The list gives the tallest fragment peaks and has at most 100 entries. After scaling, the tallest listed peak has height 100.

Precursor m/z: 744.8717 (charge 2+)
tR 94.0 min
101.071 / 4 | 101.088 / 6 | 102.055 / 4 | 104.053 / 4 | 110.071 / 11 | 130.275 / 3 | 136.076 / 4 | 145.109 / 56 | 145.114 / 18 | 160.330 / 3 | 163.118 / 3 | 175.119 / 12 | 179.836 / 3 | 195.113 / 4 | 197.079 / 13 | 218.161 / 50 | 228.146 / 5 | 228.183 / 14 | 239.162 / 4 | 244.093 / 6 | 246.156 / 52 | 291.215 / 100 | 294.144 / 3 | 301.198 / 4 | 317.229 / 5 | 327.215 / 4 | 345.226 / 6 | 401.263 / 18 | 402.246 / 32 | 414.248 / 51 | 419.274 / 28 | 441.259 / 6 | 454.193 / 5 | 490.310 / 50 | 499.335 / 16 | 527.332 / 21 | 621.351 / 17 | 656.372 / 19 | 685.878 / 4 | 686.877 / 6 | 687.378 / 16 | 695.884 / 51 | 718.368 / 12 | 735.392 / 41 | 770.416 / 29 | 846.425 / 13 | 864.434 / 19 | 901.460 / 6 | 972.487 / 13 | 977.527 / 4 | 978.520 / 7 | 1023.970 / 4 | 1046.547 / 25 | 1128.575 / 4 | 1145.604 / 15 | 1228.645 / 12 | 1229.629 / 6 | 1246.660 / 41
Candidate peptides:
1. [iTRAQ4plex]-TVS[Phospho]LENMAQK[iTRAQ4plex] | 0.99
Mods: an iTRAQ 4-plex tag on the N-terminus, phosphorylation on S3 and an iTRAQ 4-plex tag on K10
Elemental formula: C54[13C]6H106N15[15N]2O22PS
Explained intensity: 76%
Backbone bonds with an ion: 9 of 9
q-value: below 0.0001
Protein match: Dystonin (Dst, Q91ZU6)
Measured neutral mass: 1487.729 Da
Order taken from the database: none
Ion assignments: 291.215 = y1, 145.109 = intact tag, 246.156 = b1, 695.884 = p-H3PO4²⁺, 414.248 = b3-H3PO4, 218.161 = a1, 490.310 = y3, 735.392 = y5, 402.246 = y2-NH3, 770.416 = b6-H3PO4, 419.274 = y2, 1046.547 = y8-H3PO4, 527.332 = b4-H3PO4, 656.372 = b5-H3PO4, 864.434 = y6, 401.263 = y2-H2O, 621.351 = y4, 1145.604 = y9-H3PO4, 846.425 = y6-H2O, 972.487 = b8-H3PO4, 718.368 = y5-NH3, 345.226 = b2, 901.460 = b7-H3PO4, 244.093 = EN internal, 317.229 = a2, 102.055 = immonium E, 104.053 = immonium M, 977.527 = y7, 101.071 = immonium Q, 327.215 = b2-H2O

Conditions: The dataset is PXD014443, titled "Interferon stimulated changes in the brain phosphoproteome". In terms of species, the sample is from Mus musculus. Sample details: material: primary astrocytes; extract: singly phosphorylated peptides; fraction: 2. The sample was digested using trypsin. Instrument of acquisition: Q Exactive.